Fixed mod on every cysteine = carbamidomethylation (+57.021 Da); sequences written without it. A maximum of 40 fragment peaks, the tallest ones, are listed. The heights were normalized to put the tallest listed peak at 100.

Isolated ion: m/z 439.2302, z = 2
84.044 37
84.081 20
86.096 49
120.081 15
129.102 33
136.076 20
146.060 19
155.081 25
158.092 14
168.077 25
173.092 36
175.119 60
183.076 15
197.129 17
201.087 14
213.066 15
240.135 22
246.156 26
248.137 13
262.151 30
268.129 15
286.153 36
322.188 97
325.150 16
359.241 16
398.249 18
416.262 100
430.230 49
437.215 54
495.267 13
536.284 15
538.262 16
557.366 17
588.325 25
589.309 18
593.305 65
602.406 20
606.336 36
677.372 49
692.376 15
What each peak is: y1 +R 175.119, y2 +F 322.188, y3 +N[Deamidated] 437.215, y4 +V 536.284, y5 +G 593.305, y6 +V 692.376, b2-H2O 168.077, b3-NH3 268.129, b4-NH3 325.150, b6-H2O 538.262, a2 158.092, precursor-H2O^2+ 430.230, immonium Q-NH3 84.044, immonium F 120.081
Call: QGVGVN[Deamidated]FR
Certainty: almost certain
Modified residues: deamidation on N6
Theoretical neutral mass: 876.4454 Da
Error: +0.5 ppm
Share of listed intensity explained: 41%
Cleavages seen: 6 of 7
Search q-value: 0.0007
Protein match: Photosystem I reaction center subunit II, chloroplastic (KIW84_046436, A0A9D4XR09)
Protein positions: 178-185
Neutral mass: 876.446 Da

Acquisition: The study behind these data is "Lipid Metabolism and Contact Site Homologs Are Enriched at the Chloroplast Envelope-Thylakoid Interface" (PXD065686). Biological source: Lathyrus oleraceus. Conditions of this sample: material: chloroplast membrane fraction; extract: sucrose gradient membrane fraction, in-gel tryptic digest. For digestion, trypsin was used. Instrument of acquisition: Orbitrap Eclipse.